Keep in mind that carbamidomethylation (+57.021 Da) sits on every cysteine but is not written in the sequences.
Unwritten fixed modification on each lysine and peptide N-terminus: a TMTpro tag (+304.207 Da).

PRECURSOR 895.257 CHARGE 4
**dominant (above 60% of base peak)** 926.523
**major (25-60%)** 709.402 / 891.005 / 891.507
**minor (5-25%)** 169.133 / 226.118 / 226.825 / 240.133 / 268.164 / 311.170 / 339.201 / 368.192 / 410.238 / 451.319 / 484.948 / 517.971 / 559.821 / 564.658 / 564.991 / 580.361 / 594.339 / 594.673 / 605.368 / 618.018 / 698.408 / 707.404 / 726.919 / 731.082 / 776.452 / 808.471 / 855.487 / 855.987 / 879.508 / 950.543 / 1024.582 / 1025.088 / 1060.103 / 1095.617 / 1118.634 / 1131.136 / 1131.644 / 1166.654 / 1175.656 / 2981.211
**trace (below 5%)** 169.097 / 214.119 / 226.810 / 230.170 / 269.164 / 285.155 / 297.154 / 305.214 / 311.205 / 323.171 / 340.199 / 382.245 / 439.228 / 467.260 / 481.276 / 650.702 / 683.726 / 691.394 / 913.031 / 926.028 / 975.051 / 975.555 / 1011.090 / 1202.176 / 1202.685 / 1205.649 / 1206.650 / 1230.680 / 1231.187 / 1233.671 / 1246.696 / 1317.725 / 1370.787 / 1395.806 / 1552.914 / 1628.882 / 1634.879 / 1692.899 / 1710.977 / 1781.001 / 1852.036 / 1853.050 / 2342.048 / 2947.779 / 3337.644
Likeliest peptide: TLEEKWGVSAAAPVAAAAAGPAAAVEEK (0.99)
PTMs: only the fixed ones
Chemical formula: C142[13C]21H264N34[15N]6O48
Calculated mass: 3576.9973 Da
Intensity explained: 74%
Bond coverage: 21 of 27
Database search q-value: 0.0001
Taxon: Bdellovibrio bacteriovorus
Precursor neutral mass: 3576.999 Da
Stretches of unproven order: T1-K5, S9-A10, P21-A22
Fragment matches: y1 451.319, y2 580.361, y3 709.402, y4 808.471, y5 879.508, y6 950.543, y8 1118.634, y8^2 559.821, y9 1175.656, y10 1246.696, y11 1317.725, b5^2 605.368, b6 1395.806, b6^2 698.408, b7^2 726.919, b8^2 776.452, b10^2 855.487, b11 1781.001, b11^2 891.005, b12 1852.036, b12^2 926.523, b13^2 975.051, b14^2 1024.582, b15^2 1060.103, b16^2 1095.617, b17^2 1131.136, b18^2 1166.654, b19^2 1202.176, b20^2 1230.680, y3-H2O 691.394, y6-NH3^2 467.260, internal AP 169.097, internal AAA 214.119, internal AGP 226.118, internal AAP 240.133, internal APV 268.164, internal AAAA 285.155, internal AAGP 297.154, internal AAAP 311.170, internal AAPV 339.201, internal PVAAA 410.238, internal PVAAAA 481.276, whole tag 305.214, b10^2 isotope 855.987, b11^2 isotope 891.507, b13^2 isotope 975.555, b14^2 isotope 1025.088, b17^2 isotope 1131.644, b19^2 isotope 1202.685, b20^2 isotope 1231.187, b12 isotope 1853.050

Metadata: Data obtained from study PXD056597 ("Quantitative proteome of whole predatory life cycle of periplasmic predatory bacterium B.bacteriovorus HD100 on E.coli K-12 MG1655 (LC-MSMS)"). The sample was taken from Bdellovibrio bacteriovorus HD100. Experimental condition: strain: HD100 and K-12 MG1655; material: cell pellet; genotype: wild type; medium: Ca/HEPES buffer. Cleavage enzyme: trypsin. Instrument = Orbitrap Fusion Lumos.